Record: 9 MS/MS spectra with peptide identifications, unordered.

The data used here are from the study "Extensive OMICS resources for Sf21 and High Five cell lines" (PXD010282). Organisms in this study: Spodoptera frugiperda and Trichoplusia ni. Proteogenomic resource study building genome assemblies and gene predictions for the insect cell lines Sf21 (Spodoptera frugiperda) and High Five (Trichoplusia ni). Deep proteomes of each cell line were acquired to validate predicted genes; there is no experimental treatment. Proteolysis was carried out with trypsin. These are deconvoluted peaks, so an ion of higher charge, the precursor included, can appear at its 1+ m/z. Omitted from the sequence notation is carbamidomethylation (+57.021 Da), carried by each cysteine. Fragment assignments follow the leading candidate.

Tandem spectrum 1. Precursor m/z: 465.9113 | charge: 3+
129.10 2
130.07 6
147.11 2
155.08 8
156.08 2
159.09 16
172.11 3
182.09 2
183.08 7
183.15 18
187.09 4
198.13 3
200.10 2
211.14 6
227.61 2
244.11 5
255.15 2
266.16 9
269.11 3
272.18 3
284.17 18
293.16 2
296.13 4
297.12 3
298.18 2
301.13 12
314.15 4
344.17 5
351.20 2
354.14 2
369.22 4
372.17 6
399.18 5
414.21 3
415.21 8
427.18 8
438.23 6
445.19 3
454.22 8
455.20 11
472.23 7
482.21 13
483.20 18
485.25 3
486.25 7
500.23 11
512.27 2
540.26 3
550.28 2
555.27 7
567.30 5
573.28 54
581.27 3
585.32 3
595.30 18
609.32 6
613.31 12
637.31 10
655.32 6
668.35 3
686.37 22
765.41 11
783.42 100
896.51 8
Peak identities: y1 at 147.11, y2 at 284.17, y3 at 415.21, y4 at 486.25, y5 at 573.28, y6 at 686.37, y7 at 783.42, y8 at 896.51, b2 at 200.10, b4 at 314.15, b5 at 500.23, b6 at 613.31, y1-H2O at 129.10, y2-H2O at 266.16, y5-H2O at 555.27, y6-H2O at 668.35, y7-H2O at 765.41, b2-H2O at 182.09, b2-NH3 at 183.08, b4-H2O at 296.13, b4-NH3 at 297.12, b5-H2O at 482.21, b5-NH3 at 483.20, b6-H2O at 595.30, a2 at 172.11, a5 at 472.23, a6 at 585.32, int(LP-CO) at 183.15, int(LP) at 211.14, int(GW) at 244.11, int(MH) at 269.11, int(PIS) at 298.18, int(GGW) at 301.13, int(PISA) at 369.22, int(AGGW) at 372.17, int(GGWL) at 414.21, int(SAMH) at 427.18, int(PISAMH) at 637.31, immonium W at 159.09
Candidate: QAGGWLPISAMHK, very strong, 99%
Precursor mass error: -0.6 ppm
Bond coverage: 10 of 12

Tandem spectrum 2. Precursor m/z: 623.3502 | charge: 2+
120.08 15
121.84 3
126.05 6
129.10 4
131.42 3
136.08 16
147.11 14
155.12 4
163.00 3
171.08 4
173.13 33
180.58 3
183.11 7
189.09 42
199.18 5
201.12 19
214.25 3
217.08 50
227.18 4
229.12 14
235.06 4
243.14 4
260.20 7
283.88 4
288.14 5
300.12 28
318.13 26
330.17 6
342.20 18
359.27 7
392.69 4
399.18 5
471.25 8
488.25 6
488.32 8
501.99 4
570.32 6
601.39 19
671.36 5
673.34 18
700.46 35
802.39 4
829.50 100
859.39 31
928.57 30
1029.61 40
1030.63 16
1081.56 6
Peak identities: y1 at 147.11, y2 at 260.20, y3 at 359.27, y5 at 601.39, y6 at 700.46, y7 at 829.50, y8 at 928.57, y9 at 1029.61, b2 at 217.08, b3 at 318.13, y1-H2O at 129.10, b3-H2O at 300.12, a2 at 189.09, int(TV-CO) at 173.13, int(TV-H2O) at 183.11, int(TV) at 201.12, int(VE) at 229.12, int(LE) at 243.14, int(ETV) at 330.17, int(EVL) at 342.20, int(EVLE) at 471.25
Candidate: SETVEVLEVLK, very strong, 99%
Precursor mass error: -0.4 ppm
Bond coverage: 8 of 10

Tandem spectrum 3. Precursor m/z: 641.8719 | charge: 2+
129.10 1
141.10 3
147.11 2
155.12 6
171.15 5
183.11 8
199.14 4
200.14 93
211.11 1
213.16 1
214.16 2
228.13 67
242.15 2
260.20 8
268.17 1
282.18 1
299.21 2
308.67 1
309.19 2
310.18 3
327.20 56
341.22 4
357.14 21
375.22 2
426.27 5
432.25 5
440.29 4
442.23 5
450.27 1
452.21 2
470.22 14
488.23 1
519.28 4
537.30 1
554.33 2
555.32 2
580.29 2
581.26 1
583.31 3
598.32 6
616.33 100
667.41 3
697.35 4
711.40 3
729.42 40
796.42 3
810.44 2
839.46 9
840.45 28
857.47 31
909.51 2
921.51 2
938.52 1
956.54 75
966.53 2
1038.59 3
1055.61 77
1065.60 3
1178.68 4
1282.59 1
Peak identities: y1 at 147.11, y2 at 260.20, y3 at 375.22, y4 at 432.25, y5 at 519.28, y6 at 616.33, y6(2+) at 308.67, y7 at 729.42, y8 at 857.47, y9 at 956.54, y10 at 1055.61, b2 at 228.13, b3 at 327.20, b4 at 426.27, b5 at 554.33, b6 at 667.41, y1-H2O at 129.10, y6-H2O at 598.32, y8-H2O at 839.46, y8-NH3 at 840.45, y9-H2O at 938.52, y10-NH3 at 1038.59, b2-NH3 at 211.11, b3-H2O at 309.19, b3-NH3 at 310.18, b5-NH3 at 537.30, a2 at 200.14, a3 at 299.21, int(VV-CO) at 171.15, int(VV) at 199.14, int(IV) at 213.16, int(QL-CO) at 214.16, int(QL) at 242.15, int(VQL) at 341.22, int(PSGD) at 357.14, int(IVVQ) at 440.29, int(PSGDI) at 470.22
Candidate: NIVVQLPSGDIK, very strong, 99%
Precursor mass error: -0.0 ppm
Bond coverage: 10 of 11

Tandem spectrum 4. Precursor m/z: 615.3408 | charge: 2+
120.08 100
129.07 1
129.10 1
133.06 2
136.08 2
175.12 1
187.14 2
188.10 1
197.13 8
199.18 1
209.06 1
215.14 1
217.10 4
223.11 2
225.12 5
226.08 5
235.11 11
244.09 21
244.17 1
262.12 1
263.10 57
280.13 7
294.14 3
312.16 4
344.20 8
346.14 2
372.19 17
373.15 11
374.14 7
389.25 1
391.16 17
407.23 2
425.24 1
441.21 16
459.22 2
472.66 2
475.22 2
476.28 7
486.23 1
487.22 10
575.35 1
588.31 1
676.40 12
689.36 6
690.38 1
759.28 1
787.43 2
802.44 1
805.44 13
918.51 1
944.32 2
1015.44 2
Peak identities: y1 at 175.12, y3 at 389.25, y4 at 476.28, y5 at 575.35, y6 at 676.40, y7 at 805.44, b3 at 312.16, b4 at 425.24, y7-H2O at 787.43, b3-H2O at 294.14, b4-H2O at 407.23
Candidate: [-17.0265]-QVTLETVSLTR, strong, 90%
Precursor mass error: +0.6 ppm
Bond coverage: 7 of 10

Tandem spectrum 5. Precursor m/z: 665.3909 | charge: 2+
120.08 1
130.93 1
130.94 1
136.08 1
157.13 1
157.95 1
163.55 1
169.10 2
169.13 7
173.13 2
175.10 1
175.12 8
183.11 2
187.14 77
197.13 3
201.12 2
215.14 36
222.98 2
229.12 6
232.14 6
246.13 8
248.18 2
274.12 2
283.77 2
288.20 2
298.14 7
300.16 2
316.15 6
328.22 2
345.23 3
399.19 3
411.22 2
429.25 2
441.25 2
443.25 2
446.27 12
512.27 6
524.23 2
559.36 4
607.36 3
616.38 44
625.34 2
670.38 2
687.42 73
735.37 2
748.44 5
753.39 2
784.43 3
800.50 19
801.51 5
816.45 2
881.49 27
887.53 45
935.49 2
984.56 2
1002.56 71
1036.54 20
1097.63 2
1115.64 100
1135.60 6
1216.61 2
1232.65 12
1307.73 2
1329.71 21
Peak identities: y1 at 175.12, y2 at 232.14, y3 at 345.23, y4 at 446.27, y5 at 559.36, y6 at 616.38, y7 at 687.42, y8 at 800.50, y9 at 887.53, y10 at 1002.56, y11 at 1115.64, b2 at 215.14, b3 at 328.22, b4 at 443.25, y4-NH3 at 429.25, y7-NH3 at 670.38, y10-H2O at 984.56, y11-H2O at 1097.63, b2-H2O at 197.13, b5-H2O at 512.27, a2 at 187.14, int(SI-CO) at 173.13, int(SI-H2O) at 183.11, int(SI) at 201.12, int(LD) at 229.12, int(LDS-H2O) at 298.14, int(LDS) at 316.15
Candidate: TILDSIAGITIGR, very strong, 99%
Precursor mass error: +0.7 ppm
Bond coverage: 11 of 12

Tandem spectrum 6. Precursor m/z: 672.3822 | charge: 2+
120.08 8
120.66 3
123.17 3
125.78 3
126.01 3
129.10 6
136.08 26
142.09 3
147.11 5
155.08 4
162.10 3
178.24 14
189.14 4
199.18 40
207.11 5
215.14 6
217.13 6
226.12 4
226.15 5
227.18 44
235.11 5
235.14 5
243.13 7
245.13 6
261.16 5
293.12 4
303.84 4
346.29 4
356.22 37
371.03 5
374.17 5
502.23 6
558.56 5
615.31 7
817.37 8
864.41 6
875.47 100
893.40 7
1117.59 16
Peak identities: y1 at 147.11, y2 at 261.16, y7 at 875.47, y9 at 1117.59, b2 at 227.18, b3 at 356.22, y1-H2O at 129.10, a2 at 199.18, int(PF-CO) at 217.13, int(PF) at 245.13, int(PFE) at 374.17, int(PFEQ) at 502.23, int(PFEQL) at 615.31, immonium F at 120.08
Candidate: LIEIPFEQLNK, very strong, 99%
Precursor mass error: +0.1 ppm
Bond coverage: 5 of 10

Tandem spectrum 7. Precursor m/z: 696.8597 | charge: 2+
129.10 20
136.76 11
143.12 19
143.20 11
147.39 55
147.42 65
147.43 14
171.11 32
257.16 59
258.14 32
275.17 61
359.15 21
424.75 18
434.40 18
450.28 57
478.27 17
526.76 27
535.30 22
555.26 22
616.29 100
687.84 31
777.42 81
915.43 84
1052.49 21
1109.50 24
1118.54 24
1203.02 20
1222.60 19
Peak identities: y2 at 275.17, y5 at 616.29, y8 at 915.43, y9 at 1052.49, y9(2+) at 526.76, y10 at 1109.50, y10(2+) at 555.26, y11 at 1222.60, b2 at 171.11, b5 at 478.27, b6 at 535.30, b8 at 777.42, b11 at 1118.54, y1-H2O at 129.10, y2-H2O at 257.16, y2-NH3 at 258.14, a2 at 143.12, a5 at 450.28, p-H2O(2+) at 687.84
Candidate: AVIGHGIEPEDQK, very strong, 99%
Precursor mass error: +0.3 ppm
Bond coverage: 7 of 12

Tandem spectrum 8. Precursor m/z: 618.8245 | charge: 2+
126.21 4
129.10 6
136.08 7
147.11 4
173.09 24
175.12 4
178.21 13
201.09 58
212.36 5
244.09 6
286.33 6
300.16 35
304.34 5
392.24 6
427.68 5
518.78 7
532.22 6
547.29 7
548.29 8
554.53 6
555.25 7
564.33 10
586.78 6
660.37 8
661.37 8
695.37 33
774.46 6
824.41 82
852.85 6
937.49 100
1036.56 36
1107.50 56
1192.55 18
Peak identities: y1 at 147.11, y4 at 564.33, y5 at 695.37, y6 at 824.41, y7 at 937.49, y8 at 1036.56, y8(2+) at 518.78, b2 at 201.09, b3 at 300.16, y1-H2O at 129.10, a2 at 173.09
Candidate: AEVLEMFNRK, very strong, 99%
Precursor mass error: +1.0 ppm
Bond coverage: 6 of 9

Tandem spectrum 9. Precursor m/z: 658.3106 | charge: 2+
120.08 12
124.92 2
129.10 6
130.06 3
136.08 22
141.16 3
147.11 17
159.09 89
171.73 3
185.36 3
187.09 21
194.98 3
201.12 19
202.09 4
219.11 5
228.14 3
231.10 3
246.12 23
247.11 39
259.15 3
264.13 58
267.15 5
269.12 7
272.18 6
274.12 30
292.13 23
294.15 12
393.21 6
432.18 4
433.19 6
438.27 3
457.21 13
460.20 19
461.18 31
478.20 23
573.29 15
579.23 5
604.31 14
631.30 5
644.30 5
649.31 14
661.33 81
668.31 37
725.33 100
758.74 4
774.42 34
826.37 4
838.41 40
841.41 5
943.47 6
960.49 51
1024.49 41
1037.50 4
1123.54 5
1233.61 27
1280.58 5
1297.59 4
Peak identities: y1 at 147.11, y2 at 294.15, y3 at 457.21, y5 at 668.31, y6 at 725.33, y7 at 838.41, y8 at 1024.49, b2 at 292.13, b3 at 478.20, y1-H2O at 129.10, y3-CH4SO at 393.21, y5-CH4SO at 604.31, y6-CH4SO at 661.33, y8-CH4SO at 960.49, b2-H2O at 274.12, b3-H2O at 460.20, b3-NH3 at 461.18, b4-H2O at 573.29, b7-H2O at 841.41, a2 at 264.13, p-H2O(2+) at 649.31, int(GPN) at 269.12, int(GPNY) at 432.18, immonium Y at 136.08, immonium W at 159.09
Candidate: QYWLGPNYM[+15.9949]K, very strong, 99%
Precursor mass error: -0.0 ppm
Bond coverage: 7 of 9